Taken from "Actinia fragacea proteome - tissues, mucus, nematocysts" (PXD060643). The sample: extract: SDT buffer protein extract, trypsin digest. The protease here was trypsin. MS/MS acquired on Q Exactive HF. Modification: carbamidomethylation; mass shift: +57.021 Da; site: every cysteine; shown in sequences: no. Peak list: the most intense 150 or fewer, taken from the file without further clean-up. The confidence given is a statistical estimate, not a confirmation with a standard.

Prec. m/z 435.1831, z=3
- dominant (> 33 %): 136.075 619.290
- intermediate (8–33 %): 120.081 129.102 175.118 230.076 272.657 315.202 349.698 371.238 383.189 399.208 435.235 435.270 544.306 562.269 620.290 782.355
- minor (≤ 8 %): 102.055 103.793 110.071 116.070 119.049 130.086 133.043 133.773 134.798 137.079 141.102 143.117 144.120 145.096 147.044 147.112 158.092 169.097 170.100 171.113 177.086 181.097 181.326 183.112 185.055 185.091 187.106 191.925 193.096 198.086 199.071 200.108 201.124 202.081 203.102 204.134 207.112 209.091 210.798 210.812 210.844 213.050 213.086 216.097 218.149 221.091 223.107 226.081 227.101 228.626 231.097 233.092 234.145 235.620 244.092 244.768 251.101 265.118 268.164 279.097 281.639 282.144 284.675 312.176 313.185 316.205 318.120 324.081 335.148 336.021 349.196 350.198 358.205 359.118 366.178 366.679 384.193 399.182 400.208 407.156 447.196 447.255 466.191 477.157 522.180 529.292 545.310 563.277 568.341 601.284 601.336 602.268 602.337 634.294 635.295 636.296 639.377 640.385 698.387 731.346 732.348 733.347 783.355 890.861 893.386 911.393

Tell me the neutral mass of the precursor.
1302.527 Da, which is the difference m/z − 1.00728 multiplied by 3.

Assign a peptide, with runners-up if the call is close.
YDNEYGYSHR
Posterior probability: 99%
Competing matches: none in contention

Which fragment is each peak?
ion	m/z
E immonium	102.055
H immonium	110.071
Y immonium	136.075
Y immonium M+1	137.079
y1-17	158.092
y1	175.118
int YG-28	193.096
y3^2+	200.108
int DN-28	202.081
int NE-28	216.097
int YG	221.091
int NE-18	226.081
int DN	230.076
int NE	244.092
a2	251.101
b2	279.097
y4^2+	281.639
y2	312.176
int DNE	359.118
y3	399.208
y3 M+1	400.208
int NEY	407.156
y7-18^2+	447.196
b4	522.180
y4	562.269
y4 M+1	563.277
y5-18	601.284
y5-17	602.268
y5	619.290
y5 M+1	620.290
y6	782.355
y6 M+1	783.355
y7-18	893.386
y7	911.393

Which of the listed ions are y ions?
y1, y2, y3, y4, y5, y6 and y7.

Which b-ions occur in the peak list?
b2 and b4.

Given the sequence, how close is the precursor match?
The theoretical value, m/z 435.1828, yields a relative error of +0.7 ppm.

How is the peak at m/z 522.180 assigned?
m/z 522.180 is identified as b4, representing the first 4 residues (YDNE), charge 1+.